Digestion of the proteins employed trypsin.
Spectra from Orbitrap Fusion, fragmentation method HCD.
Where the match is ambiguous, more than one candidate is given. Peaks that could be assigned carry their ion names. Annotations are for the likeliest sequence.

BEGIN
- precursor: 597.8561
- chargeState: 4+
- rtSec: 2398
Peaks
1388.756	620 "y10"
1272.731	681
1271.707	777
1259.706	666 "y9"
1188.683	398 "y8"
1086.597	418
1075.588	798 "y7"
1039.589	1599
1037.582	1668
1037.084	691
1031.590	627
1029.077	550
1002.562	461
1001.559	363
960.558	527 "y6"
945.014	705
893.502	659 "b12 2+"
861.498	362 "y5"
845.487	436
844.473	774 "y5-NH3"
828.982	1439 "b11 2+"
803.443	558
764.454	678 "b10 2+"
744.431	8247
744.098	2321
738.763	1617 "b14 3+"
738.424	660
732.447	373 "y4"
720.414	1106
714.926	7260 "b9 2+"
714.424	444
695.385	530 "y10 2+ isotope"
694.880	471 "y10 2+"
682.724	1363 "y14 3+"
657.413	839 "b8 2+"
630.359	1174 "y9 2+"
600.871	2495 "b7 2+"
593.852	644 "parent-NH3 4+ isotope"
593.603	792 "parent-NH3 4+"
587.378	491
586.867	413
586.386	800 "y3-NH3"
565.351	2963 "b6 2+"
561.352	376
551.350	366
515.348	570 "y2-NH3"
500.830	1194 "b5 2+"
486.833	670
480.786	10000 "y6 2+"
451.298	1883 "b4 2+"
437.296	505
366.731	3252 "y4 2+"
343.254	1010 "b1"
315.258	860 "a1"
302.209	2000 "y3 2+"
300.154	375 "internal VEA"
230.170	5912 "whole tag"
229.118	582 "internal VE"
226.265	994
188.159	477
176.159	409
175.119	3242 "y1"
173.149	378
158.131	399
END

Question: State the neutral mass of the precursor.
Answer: 2387.395 Da, found by subtracting 1.00728 from the m/z and multiplying the difference by 4.

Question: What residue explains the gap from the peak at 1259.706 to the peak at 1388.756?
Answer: The gap amounts to 129.050; the matching residue is glutamate (E) at residue mass 129.043.

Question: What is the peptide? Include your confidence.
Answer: (tmt)-LSNK(tmt)VEAIDVEEAK(tmt)R 0.99